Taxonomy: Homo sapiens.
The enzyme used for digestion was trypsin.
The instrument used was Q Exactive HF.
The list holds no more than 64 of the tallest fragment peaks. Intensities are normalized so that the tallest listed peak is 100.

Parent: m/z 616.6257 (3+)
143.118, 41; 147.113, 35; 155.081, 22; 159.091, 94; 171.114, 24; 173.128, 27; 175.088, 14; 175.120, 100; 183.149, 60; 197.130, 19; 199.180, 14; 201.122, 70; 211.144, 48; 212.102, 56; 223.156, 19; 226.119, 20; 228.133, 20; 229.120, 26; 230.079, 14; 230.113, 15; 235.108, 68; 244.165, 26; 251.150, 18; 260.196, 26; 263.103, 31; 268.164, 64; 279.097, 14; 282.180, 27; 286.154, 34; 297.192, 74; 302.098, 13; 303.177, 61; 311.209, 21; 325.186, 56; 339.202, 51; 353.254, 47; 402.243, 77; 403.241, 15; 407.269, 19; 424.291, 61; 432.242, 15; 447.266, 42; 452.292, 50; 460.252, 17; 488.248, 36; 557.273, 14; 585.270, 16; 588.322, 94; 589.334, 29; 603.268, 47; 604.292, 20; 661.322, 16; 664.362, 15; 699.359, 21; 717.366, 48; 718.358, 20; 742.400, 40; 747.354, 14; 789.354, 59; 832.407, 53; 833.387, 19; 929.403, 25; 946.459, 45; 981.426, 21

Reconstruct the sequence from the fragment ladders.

With a charge of 3+, the precursor at m/z 616.6257 amounts to 1846.855 Da as a neutral molecule.

Series: y; read from: C-terminus; start: water plus a proton (19.018):
y1 175.120: +156.102 = R
y2 303.177: +128.057 = Q
y3 402.243: +99.066 = V
y4 588.322: +186.079 = W
y5 717.366: +129.044 = E
y6 832.407: +115.041 = D
Subtract the last y ion from the whole peptide (MH+): 1015.46 = a stretch of undetermined residues

b series, N-terminal end first, starting from the mass of a proton (1.007):
b2 155.081: +154.074 = a gap consistent with G + P
b3 212.102: +57.021 = G
b4 325.186: +113.084 = L/I
b5 488.248: +163.062 = Y
b6 603.268: +115.020 = D

From b 603.268, y 832.407 and the neutral mass: 413.19 = a stretch of undetermined residues

Sequence with mass gaps: (154.074 Da)GLYD(413.19 Da)DEWVQR. L is written for L/I.

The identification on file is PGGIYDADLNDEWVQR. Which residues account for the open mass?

The gap of 154.074 is PG, calculated 154.074.
The gap of 413.19 is ADLN, calculated 413.191.
The whole peptide comes to 1846.849 Da, against 1846.855 measured.

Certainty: secure
Identified fragments: 175.120 y1, 303.177 y2, 402.243 y3, 588.322 y4, 717.366 y5, 832.407 y6, 155.081 b2, 212.102 b3, 325.186 b4, 488.248 b5, 603.268 b6, 789.354 b8, 286.154 y2-NH3, 699.359 y5-H2O, 929.403 y7-NH3, 585.270 b6-H2O, 297.192 a4, 460.252 a5, 228.133 int(GGI), 302.098 int(DAD), 159.091 immonium W